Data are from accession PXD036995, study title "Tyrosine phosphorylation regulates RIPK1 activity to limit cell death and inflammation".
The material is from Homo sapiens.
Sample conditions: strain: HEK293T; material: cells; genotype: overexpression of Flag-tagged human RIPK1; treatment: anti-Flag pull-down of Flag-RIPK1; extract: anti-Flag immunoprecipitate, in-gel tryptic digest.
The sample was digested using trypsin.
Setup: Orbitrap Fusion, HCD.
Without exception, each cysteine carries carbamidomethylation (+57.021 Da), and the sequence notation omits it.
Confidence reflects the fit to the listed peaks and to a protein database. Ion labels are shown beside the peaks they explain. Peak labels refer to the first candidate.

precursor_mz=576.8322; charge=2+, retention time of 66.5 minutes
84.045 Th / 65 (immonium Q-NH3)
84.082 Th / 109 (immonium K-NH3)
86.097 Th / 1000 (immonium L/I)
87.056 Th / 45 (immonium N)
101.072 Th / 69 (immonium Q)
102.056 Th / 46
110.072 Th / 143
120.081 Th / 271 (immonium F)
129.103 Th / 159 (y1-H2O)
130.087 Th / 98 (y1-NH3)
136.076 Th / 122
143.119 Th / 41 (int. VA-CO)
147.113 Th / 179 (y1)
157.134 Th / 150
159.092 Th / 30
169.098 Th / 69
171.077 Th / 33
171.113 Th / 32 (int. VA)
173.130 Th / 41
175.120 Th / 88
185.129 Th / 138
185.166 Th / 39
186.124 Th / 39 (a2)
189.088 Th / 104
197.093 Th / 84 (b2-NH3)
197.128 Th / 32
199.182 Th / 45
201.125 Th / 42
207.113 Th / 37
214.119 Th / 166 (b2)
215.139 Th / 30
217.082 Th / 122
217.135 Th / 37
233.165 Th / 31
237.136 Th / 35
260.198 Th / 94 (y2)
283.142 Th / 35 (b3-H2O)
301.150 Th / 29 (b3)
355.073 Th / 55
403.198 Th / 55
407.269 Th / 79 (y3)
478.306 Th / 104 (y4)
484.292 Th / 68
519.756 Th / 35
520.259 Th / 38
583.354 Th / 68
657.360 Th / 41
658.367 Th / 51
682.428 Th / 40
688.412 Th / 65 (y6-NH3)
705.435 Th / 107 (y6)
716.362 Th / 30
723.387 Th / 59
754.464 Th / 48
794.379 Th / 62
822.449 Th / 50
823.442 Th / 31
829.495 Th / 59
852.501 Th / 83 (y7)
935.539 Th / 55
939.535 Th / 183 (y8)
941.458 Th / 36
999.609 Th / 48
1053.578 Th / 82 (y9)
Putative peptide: VNSFQVAFLK
P(correct): 90%
Other candidates: none close
PTMs: none
Explained intensity: 58%
Bonds covered: 8 of 9
Neutral mass: 1151.650 Da
Order not shown by the fragments: Q5-V6